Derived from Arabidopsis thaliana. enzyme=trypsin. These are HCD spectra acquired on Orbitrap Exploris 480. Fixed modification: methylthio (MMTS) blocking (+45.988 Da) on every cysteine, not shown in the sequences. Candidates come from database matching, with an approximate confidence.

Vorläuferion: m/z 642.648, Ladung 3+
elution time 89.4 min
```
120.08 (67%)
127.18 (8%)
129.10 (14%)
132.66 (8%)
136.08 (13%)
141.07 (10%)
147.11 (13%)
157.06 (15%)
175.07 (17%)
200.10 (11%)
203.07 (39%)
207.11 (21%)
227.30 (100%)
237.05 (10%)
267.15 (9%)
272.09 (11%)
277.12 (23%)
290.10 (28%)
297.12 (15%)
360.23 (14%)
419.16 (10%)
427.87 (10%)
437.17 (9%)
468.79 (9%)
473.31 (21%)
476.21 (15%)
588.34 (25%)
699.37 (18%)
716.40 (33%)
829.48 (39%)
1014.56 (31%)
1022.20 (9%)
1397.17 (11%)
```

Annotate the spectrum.
y(1)	147.11
y(3)	360.23
y(4)	473.31
y(5)	588.34
y(6)	716.40
y(7)	829.48
y(9)	1014.56
b(2)	203.07
b(3)	290.10
b(4)	437.17
y(1)-H2O	129.10
y(6)-NH3	699.37
b(3)-H2O	272.09
b(4)-H2O	419.16
a(2)	175.07
int. AQ	200.10
int. FE	277.12
int. FEAQ	476.21
F immonium	120.08

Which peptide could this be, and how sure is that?
SDSFFEAQGQLQDLNVK
Assignment confidence: 99%

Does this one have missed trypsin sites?
Count: 0.

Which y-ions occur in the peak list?
y1, y3, y4, y5, y6, y7 and y9.

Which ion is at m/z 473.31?
The annotation at m/z 473.31 is y(4), which stands for the last 4 residues (LNVK), charge 1+.

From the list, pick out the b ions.
b2, b3 and b4.